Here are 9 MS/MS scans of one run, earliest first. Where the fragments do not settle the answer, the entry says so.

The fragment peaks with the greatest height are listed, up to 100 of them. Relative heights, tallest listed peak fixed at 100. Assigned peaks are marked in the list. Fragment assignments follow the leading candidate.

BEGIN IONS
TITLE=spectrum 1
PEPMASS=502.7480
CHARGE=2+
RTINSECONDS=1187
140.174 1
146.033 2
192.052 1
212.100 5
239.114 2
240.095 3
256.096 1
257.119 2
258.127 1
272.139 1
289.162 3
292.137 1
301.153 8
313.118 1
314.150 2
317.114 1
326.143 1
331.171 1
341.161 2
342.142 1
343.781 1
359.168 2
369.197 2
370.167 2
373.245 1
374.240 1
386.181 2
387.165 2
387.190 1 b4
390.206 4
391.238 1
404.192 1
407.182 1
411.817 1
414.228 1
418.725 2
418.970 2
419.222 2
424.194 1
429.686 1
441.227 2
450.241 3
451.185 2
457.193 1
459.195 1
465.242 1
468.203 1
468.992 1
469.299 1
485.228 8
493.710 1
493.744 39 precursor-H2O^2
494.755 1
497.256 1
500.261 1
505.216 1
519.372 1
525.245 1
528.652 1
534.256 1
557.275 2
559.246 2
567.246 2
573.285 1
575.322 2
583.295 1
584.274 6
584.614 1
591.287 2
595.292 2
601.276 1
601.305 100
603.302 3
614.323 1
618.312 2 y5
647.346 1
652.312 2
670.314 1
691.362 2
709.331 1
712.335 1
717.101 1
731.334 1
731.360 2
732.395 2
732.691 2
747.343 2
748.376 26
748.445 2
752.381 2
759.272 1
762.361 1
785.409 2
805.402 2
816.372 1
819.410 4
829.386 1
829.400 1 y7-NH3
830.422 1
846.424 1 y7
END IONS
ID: SAVED[Carbamidomethyl]EGLK - unlikely, 15% or SAVEDE[Carbamidomethyl]GLK - unlikely, 15% or SAVEDEGLK[Carbamidomethyl] - unlikely, 5% or none of these - likely, 65%

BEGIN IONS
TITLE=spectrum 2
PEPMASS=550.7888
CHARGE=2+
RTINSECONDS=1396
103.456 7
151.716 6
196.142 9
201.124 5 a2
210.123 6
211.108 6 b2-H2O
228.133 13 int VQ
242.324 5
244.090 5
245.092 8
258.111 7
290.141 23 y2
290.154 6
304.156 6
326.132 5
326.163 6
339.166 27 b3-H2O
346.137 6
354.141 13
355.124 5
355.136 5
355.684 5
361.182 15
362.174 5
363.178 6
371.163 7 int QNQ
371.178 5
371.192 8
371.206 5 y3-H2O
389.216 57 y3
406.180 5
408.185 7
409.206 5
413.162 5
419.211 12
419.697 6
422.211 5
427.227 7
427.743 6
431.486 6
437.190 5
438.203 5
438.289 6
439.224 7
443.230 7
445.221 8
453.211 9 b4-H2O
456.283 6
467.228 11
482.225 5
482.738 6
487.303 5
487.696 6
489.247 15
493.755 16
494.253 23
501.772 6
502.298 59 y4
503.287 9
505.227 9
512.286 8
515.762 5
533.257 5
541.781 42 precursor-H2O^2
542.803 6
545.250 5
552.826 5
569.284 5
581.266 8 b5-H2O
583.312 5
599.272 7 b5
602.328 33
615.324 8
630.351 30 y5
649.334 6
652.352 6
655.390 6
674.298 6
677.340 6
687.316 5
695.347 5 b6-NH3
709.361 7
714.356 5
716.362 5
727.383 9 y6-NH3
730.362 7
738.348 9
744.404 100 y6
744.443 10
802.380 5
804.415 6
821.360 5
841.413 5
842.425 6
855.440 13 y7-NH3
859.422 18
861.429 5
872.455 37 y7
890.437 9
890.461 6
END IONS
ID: EVQNQLVDR - probable, 90%
Precursor mass error: +0.8 ppm

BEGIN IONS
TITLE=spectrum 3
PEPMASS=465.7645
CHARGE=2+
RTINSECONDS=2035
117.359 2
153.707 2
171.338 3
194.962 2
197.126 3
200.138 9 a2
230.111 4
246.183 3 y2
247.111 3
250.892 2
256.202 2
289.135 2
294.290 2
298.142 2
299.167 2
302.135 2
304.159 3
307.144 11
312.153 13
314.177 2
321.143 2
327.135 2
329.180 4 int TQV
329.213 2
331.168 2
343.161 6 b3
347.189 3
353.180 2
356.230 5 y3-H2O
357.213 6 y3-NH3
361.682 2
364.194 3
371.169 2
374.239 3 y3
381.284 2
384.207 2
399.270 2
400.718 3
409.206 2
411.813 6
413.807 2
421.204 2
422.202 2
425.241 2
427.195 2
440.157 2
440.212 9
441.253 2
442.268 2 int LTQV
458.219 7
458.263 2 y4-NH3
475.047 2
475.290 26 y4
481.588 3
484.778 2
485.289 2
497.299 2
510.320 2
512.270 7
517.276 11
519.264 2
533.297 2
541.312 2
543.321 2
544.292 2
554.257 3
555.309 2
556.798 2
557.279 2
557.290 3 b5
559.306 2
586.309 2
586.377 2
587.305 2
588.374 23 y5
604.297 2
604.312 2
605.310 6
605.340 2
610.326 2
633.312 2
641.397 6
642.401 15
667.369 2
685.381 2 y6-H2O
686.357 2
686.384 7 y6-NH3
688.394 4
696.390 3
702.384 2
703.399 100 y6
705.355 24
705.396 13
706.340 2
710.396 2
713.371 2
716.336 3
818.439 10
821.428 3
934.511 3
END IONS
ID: [Carbamidomethyl]-GIDLTQVK - likely, 70% or none of these - unlikely, 30%

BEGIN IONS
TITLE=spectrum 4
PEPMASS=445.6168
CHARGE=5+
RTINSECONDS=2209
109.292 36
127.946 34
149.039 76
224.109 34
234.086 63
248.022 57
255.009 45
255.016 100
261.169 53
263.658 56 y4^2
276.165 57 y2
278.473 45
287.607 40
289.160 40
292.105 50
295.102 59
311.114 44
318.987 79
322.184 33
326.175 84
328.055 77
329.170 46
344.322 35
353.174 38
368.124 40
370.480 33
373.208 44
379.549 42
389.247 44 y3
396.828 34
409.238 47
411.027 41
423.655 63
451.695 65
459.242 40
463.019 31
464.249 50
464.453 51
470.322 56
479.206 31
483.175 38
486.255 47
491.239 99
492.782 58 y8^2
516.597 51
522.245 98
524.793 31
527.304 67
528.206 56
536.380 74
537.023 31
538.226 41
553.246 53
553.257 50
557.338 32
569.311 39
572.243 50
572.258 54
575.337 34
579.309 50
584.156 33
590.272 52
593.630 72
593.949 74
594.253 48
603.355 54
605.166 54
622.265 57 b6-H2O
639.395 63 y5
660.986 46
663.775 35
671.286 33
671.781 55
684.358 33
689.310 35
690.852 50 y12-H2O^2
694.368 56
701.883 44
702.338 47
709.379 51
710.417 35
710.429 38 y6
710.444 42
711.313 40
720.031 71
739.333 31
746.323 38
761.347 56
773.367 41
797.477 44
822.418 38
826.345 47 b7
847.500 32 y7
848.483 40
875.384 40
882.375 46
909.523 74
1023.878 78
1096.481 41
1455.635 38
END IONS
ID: [Carbamidomethyl]-SGVSDHWALDDHHALHLTR - unlikely, 35% or none of these - likely, 65%

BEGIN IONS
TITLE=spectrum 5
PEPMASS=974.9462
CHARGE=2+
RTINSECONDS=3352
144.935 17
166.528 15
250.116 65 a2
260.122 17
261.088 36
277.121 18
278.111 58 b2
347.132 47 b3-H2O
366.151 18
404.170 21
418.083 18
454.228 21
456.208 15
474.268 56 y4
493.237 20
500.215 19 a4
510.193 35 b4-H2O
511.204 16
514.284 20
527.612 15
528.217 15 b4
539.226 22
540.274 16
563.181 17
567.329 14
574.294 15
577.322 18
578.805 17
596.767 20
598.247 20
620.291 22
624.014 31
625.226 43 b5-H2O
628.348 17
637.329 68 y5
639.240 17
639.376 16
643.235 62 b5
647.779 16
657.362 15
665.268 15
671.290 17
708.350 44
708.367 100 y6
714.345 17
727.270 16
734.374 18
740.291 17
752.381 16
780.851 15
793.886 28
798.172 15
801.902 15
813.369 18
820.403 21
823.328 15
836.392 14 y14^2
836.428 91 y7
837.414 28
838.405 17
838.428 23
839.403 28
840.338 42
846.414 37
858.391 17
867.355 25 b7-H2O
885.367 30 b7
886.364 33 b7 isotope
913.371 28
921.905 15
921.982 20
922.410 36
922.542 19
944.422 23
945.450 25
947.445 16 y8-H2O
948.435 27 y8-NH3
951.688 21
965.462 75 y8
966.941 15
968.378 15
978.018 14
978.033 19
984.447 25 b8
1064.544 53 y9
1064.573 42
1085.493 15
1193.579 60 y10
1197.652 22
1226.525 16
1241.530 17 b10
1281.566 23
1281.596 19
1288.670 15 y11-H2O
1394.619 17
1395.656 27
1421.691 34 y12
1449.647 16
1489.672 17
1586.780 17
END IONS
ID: [Carbamidomethyl]-GYSYDLEVEQAYDLAR - possible, 60% or none of these - possible, 40%

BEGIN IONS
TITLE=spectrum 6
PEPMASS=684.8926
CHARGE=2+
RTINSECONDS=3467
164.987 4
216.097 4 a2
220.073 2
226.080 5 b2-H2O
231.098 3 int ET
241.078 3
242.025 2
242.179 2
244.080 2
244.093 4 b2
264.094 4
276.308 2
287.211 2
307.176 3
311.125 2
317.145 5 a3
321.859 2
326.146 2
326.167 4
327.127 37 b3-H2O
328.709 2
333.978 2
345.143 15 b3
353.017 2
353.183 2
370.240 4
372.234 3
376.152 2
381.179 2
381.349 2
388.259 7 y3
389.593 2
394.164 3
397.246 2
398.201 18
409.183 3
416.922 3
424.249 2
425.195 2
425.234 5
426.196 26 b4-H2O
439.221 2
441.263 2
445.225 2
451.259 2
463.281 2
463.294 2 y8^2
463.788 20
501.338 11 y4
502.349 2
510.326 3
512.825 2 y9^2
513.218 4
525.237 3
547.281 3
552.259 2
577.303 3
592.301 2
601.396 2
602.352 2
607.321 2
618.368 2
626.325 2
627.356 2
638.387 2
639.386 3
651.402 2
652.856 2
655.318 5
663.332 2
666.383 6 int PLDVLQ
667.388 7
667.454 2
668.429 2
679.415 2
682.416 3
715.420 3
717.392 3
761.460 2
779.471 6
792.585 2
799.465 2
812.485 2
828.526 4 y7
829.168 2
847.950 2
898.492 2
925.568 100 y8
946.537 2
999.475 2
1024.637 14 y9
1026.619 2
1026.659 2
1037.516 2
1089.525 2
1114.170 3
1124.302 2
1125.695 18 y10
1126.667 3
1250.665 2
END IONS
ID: [Carbamidomethyl]-GETVPLDVLQIK - likely, 70% or none of these - unlikely, 30%

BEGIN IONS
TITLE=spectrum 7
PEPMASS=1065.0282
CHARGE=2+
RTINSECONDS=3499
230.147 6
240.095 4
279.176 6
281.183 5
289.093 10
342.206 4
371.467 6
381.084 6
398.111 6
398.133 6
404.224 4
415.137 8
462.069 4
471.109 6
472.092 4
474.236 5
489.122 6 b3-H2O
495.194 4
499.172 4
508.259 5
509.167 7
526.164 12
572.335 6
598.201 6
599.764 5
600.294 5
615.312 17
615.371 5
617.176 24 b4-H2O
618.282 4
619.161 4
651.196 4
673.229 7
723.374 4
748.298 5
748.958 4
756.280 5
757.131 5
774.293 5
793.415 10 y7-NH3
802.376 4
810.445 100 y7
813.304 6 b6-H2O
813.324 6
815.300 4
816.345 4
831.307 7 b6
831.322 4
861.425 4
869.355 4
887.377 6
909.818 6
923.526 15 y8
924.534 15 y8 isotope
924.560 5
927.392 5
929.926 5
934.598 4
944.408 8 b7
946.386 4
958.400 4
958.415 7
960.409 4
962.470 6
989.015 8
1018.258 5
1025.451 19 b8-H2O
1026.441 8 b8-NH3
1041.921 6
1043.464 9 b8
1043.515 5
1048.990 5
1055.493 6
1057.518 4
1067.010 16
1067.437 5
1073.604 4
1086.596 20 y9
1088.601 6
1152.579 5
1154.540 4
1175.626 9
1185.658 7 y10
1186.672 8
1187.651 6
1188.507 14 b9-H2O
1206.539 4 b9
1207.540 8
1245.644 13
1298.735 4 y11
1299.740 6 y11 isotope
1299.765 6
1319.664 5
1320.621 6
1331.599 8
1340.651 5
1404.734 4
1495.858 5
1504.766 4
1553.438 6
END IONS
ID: [Carbamidomethyl]-EC[Carbamidomethyl]C[Carbamidomethyl]QPVLVYIPPQAELR - unlikely, 30% or E[Carbamidomethyl]C[Carbamidomethyl]C[Carbamidomethyl]QPVLVYIPPQAELR - unlikely, 10% or none of these - possible, 60%

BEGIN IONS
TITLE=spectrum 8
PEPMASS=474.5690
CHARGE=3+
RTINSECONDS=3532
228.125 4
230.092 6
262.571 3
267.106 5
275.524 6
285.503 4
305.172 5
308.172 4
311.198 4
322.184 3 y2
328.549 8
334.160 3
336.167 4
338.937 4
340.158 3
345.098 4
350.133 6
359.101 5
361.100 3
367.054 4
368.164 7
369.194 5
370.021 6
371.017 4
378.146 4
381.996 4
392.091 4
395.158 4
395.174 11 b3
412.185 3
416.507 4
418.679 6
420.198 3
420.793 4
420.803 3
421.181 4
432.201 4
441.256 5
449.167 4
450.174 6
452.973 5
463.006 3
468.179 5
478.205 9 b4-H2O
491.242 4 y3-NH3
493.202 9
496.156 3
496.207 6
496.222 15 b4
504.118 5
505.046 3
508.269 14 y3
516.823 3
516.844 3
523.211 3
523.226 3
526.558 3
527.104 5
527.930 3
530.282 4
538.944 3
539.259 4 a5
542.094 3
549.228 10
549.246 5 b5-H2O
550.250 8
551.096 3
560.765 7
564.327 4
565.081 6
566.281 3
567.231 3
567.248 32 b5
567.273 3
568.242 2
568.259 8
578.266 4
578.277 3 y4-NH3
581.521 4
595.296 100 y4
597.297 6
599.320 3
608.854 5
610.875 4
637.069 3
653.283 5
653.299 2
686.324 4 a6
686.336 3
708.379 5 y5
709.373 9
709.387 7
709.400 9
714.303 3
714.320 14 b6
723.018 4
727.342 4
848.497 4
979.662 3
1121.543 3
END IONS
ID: [Carbamidomethyl]-AHETAFLSWFR - likely, 70% or none of these - unlikely, 30%

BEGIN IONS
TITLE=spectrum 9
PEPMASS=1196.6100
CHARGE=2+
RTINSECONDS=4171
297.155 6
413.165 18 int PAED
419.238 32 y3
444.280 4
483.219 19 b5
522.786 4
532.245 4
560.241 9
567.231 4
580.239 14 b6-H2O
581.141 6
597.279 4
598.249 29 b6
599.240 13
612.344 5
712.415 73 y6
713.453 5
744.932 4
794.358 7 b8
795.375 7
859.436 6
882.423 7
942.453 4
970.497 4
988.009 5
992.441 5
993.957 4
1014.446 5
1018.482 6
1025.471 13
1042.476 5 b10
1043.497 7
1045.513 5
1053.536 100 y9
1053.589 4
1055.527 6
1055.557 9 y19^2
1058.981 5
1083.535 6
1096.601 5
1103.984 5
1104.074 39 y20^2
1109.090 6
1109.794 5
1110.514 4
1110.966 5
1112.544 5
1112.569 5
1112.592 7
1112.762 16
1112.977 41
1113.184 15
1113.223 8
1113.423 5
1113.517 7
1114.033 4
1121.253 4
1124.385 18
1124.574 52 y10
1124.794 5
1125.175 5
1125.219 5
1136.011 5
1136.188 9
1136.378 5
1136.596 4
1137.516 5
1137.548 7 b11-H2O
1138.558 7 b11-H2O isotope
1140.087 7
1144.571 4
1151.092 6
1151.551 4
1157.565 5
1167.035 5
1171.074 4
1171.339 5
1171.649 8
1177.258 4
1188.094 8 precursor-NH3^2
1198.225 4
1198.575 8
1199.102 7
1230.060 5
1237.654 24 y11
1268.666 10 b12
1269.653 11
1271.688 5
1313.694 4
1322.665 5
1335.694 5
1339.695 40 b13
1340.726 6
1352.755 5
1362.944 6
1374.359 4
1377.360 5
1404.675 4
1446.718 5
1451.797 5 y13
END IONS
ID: [Carbamidomethyl]-GAPAEDPVFTILAPEDPPVPFR - likely, 65% or GAPAE[Carbamidomethyl]DPVFTILAPEDPPVPFR - unlikely, 5% or none of these - unlikely, 30%

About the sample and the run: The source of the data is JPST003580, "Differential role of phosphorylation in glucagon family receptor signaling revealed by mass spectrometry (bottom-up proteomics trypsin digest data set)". This sample is of Homo sapiens origin. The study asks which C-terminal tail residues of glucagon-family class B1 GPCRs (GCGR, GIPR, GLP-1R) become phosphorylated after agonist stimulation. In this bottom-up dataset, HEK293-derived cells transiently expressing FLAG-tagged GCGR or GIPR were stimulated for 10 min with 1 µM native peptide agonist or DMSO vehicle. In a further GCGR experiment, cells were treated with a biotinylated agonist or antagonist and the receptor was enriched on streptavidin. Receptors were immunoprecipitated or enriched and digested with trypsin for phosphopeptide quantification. Sample conditions: strain: FreeStyle 293-F; material: cells; treatment: GIP (1-42); dose: 1 µM; time: 10 min. Proteins were proteolysed with trypsin.